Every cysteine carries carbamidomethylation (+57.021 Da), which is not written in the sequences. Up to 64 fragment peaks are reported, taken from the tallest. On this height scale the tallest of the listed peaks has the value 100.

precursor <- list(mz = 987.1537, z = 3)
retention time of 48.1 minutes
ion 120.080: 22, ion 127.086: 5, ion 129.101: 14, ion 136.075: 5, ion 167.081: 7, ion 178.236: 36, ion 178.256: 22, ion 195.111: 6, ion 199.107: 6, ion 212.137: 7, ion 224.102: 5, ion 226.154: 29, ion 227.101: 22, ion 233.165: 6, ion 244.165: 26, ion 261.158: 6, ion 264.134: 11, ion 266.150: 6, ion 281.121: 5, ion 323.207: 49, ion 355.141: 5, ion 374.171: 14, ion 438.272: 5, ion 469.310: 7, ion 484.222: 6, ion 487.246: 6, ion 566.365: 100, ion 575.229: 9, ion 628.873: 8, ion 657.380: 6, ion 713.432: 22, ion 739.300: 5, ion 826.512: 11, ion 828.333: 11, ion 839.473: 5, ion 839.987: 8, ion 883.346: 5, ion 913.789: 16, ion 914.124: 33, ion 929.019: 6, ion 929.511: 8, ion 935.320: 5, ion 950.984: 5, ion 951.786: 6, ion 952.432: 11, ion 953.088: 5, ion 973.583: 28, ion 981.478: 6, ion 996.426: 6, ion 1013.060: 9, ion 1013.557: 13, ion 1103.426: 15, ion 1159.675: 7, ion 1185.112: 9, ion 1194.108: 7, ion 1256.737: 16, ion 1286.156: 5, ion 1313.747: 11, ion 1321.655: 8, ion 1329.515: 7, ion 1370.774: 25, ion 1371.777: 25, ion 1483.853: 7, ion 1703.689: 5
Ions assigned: 244.17 y2 +PK; 469.31 y4 +PK; 566.37 y5 +P; 713.43 y6 +F; 826.51 y7 +L; 973.58 y8 +F; 1159.68 y10 +SV; 1256.74 y11 +P; 628.87 y11^2; 1313.75 y12 +G; 657.38 y12^2; 1370.77 y13 +G; 1483.85 y14 +L; 929.02 y17^2 +PEF; 1013.06 y19^2 +PA; 1185.11 y22^2 +PSC; 1321.66 y24^2 +P(+15.99)C; 913.79 y25^3 +P; 935.32 b8; 1103.43 b10 +PA; 1329.52 b12 +PE; 1703.69 b16; 129.10 y1-H2O; 226.15 y2-H2O; 981.48 parent-NH3^3; 195.11 int PP; 199.11 int PE-CO; 227.10 int PE; 233.17 int FL-CO; 261.16 int FL; 266.15 int PAP; 323.21 int PPK; 374.17 int PEF; 120.08 imm(F); 136.08 imm(Y); 914.12 y25^3 13C; 1013.56 y19^2 13C; 1371.78 y13 13C
Top hit: YGPP(+15.99)CPSCPAPEFLGGPSVFLFPPKPK
Confidence: 45%
Could also be: YGPPCP(+15.99)SCPAPEFLGGPSVFLFPPKPK (prob. 20%); YGP(+15.99)PCPSCPAPEFLGGPSVFLFPPKPK (prob. 5%)
The fragments leave the site open.

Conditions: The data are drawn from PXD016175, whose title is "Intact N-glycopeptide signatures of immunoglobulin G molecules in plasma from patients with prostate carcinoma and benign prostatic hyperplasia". Sample organism: Homo sapiens. Recorded for this sample: material: blood plasma, purified IgG; clinical group: prostate carcinoma; extract: HILIC N-glycopeptide enrichment. Cleavage enzyme: trypsin. Which instrument and fragmentation? Orbitrap Fusion Lumos and HCD.